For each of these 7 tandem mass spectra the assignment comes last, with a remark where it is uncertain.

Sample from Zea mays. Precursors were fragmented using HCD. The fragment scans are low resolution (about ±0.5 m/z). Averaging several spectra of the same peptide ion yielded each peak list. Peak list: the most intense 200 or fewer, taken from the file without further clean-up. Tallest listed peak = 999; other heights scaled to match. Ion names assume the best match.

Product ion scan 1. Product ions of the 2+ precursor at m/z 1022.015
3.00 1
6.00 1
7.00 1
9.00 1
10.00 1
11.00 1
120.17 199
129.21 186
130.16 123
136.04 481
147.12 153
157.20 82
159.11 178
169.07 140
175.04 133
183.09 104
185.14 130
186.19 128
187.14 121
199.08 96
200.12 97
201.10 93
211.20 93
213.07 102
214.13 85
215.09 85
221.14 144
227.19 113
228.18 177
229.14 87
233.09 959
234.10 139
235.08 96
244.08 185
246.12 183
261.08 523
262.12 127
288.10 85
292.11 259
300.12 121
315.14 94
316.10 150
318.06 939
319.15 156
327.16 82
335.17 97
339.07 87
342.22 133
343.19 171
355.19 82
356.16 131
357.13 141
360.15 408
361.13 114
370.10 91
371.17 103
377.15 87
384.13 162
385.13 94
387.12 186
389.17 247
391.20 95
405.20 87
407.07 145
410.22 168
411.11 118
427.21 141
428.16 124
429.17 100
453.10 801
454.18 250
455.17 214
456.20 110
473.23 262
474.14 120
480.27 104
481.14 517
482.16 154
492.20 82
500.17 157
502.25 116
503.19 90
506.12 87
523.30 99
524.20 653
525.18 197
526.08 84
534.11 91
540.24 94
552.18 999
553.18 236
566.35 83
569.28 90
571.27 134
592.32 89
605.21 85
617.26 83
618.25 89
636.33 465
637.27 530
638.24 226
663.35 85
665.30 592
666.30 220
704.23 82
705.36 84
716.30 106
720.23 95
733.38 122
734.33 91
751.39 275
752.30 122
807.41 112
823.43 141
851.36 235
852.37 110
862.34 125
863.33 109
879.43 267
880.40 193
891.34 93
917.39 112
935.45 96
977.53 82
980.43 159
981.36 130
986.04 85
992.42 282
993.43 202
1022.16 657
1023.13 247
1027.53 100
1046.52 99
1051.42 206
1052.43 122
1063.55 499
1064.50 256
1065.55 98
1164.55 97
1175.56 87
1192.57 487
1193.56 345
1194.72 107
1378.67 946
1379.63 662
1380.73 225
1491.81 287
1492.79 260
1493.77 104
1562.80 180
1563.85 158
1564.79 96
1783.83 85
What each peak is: b5 at 552.18, a2 at 233.09, y11 at 1378.67, b3 at 318.06, a4 at 453.10, y11 13C at 1379.63, a5 at 524.20, b6 at 665.30, a6 at 637.27, b2 at 261.08, b4 at 481.14, y9 at 1063.55, y10 at 1192.57, immonium Y at 136.04, y5 at 636.33, y3 at 360.15, y10 13C at 1193.56, y12 at 1491.81, y8 at 992.42, y6 at 751.39, y7 at 879.43, y4 at 473.23, y12 13C at 1492.79, y9 13C at 1064.50, b5 13C at 553.18, b7 at 851.36, b6 13C at 666.30, b9 at 1051.42, y8 13C at 993.43, y7 13C at 880.40, y2 at 246.12, y13 at 1562.80, immonium W at 159.11, y3-NH3 at 343.19, b8 at 980.43, y13 13C at 1563.85, b4 13C at 482.16, y1 at 147.12, a7 at 823.43, b9 13C at 1052.43, y6 13C at 752.30, y6-H2O at 733.38, b3-H2O at 300.12, y3 13C at 361.13, b7 13C at 852.37, y9-NH3 at 1046.52, b10 at 1164.55, b5-H2O at 534.11, y10-NH3 at 1175.56
Call: PYGYAIWEAIQDYLNVK, probability 0.99
Order not shown by the fragments: P1-Y2

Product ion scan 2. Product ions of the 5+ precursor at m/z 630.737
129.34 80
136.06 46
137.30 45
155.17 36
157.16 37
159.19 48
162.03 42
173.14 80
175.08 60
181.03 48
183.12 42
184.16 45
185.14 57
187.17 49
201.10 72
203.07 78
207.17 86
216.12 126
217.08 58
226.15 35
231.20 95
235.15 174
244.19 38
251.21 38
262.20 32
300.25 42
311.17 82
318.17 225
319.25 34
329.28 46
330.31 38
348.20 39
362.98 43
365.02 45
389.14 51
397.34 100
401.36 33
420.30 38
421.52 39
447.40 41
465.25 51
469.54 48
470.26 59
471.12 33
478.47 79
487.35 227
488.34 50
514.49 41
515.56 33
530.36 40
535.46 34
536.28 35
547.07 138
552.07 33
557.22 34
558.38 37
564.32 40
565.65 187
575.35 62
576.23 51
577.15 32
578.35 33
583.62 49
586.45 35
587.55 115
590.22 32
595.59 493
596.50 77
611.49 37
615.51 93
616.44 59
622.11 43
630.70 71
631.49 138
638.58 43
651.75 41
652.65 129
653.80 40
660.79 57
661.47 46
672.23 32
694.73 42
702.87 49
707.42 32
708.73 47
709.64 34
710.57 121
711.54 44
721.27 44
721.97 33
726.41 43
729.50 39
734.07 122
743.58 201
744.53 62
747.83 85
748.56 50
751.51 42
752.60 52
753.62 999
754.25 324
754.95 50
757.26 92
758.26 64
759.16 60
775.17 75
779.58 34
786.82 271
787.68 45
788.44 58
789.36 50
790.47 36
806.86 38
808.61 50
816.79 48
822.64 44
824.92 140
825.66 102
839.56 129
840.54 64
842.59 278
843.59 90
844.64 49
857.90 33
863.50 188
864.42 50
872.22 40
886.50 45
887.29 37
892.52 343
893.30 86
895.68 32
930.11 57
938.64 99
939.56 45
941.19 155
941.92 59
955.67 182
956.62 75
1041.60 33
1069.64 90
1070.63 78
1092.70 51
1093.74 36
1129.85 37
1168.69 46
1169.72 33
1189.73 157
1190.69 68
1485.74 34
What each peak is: y19^3 at 753.62, y10^2 at 595.59, b8 at 892.52, y7 at 842.59, y20^3 at 786.82, y4 at 487.35, y6 at 743.58, y22^3 at 863.50, y8 at 955.67, y10 at 1189.73, y21^3 or y14^2 at 824.92, y9^2 at 547.07, y12^2 at 710.57, b7^2 at 397.34, y8-NH3 at 938.64, y5 at 615.51, y7 13C at 843.59, b3-H2O at 311.17, a2 at 173.14, y8 13C at 956.62, y10 13C at 1190.69, y6 13C at 744.53, y9 at 1092.70, y4 13C at 488.34, b3 at 329.28, y8-NH3 13C at 939.56, y1-H2O at 157.16, y9 13C at 1093.74, y2 at 262.20
Call: LSQFSDDVPFRPLVEVMPHLVQKPQSR, probability 0.99
Order not shown by the fragments: L1-Q3, F4-S5, P9-E15, V16-M17, P24-Q25, S26-R27

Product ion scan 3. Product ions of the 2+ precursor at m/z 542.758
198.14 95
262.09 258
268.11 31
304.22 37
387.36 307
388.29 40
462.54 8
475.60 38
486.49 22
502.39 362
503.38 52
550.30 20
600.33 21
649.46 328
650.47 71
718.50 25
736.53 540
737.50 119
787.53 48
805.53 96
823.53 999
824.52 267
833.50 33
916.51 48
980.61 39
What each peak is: y7 at 823.53, y6 at 736.53, y4 at 502.39, y5 at 649.46, y3 at 387.36, y7 13C at 824.52, b2 at 262.09, y6 13C at 737.50, y7-H2O at 805.53, y5 13C at 650.47, y4 13C at 503.38, y3 13C at 388.29, y6-H2O at 718.50
Call: NM(+15.99)SSFDIVR, probability 0.99
Protein's organism: Zea mays
Order not shown by the fragments: N1-M2, I7-R9

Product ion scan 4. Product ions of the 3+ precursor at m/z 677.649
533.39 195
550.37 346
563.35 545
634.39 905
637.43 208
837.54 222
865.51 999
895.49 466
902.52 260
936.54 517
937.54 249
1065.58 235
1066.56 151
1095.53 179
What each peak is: b8 at 865.51, y6 at 634.39, y5 at 563.35, b9 at 936.54, y8 at 895.49, b5 at 550.37, b9 13C at 937.54, b10 at 1065.58, a8 at 837.54, b6 at 637.43, b10^2 at 533.39, y10 at 1095.53, b10 13C at 1066.56
Call: LAHVESEVAEANM(+15.99)AAEESK, probability 0.90
Order not shown by the fragments: L1-E5, E7-V8, N12-M13, A15-K19

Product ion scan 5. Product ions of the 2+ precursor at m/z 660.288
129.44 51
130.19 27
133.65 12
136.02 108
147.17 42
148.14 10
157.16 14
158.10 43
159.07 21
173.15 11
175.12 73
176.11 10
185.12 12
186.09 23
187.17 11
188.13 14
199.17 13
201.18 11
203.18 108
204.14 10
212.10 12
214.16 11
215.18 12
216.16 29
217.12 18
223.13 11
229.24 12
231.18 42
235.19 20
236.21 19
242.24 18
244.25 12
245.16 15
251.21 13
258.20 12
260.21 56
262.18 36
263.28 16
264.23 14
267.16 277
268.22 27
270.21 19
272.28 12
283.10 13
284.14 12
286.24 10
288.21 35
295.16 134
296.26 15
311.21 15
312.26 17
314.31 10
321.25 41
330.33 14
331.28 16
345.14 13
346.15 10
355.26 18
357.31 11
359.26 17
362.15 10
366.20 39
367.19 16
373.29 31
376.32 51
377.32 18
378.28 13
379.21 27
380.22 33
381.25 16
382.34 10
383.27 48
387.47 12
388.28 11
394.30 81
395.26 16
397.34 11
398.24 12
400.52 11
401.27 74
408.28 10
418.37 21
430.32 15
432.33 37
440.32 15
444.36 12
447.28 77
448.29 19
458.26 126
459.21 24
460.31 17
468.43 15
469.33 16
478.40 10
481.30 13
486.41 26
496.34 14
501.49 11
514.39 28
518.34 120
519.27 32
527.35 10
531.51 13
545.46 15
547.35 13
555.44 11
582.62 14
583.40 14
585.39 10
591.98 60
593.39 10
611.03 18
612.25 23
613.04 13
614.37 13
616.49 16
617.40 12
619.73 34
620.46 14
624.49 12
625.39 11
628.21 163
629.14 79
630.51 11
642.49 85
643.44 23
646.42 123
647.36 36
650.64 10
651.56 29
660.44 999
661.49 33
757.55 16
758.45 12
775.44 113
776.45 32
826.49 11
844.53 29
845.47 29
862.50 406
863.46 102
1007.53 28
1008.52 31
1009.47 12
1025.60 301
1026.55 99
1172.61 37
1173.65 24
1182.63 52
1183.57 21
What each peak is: y8 at 862.50, y9 at 1025.60, a2 at 267.16, b2 at 295.16, b3 at 458.26, y6 at 646.42, y5 at 518.34, y7 at 775.44, immonium Y at 136.02, y8 13C at 863.46, y9 13C at 1026.55, y4 at 447.28, y1 at 175.12, y3 at 376.32, y1-NH3 at 158.10, y10 at 1172.61, y2 at 262.18, y6 13C at 647.36, y5 13C at 519.27, y7 13C at 776.45, y9-NH3 at 1008.52, y9-H2O at 1007.53, b3 13C at 459.21, y10 13C at 1173.65, y4 13C at 448.29, y3 13C at 377.32, y3-NH3 at 359.26, b3-H2O at 440.32, y2-NH3 at 245.16, y1-H2O at 157.16, y9-NH3 13C at 1009.47, y2-H2O at 244.25, b4-H2O at 527.35
Call: M(+15.99)FYSEQAANSR, probability 0.99
Order not shown by the fragments: none

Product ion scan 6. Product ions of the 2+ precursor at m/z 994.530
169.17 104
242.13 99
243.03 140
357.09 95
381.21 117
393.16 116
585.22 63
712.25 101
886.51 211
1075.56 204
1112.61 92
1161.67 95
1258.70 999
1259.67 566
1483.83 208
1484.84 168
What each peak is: y11 at 1258.70, y11 13C at 1259.67, a9 at 886.51, y13 at 1483.83, y13 13C at 1484.84, b2-NH3 at 243.03, b7-H2O at 712.25, b2-H2O or y2-H2O at 242.13, y10 at 1161.67, b6-NH3 at 585.22
Call: MQTSGPQPSPVTYQIILK, probability 0.60

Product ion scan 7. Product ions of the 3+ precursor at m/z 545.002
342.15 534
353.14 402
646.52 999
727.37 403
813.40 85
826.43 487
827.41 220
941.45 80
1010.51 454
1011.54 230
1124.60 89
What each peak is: y13^2 at 646.52, b3 at 342.15, y8 at 826.43, y10 at 1010.51, y7 at 727.37, y10 13C at 1011.54, y8 13C at 827.41
Call: NKVPAIAIVGRPNVGK, probability 0.90
Order not shown by the fragments: N1-V3, P4-I6, A7-I8, G10-K16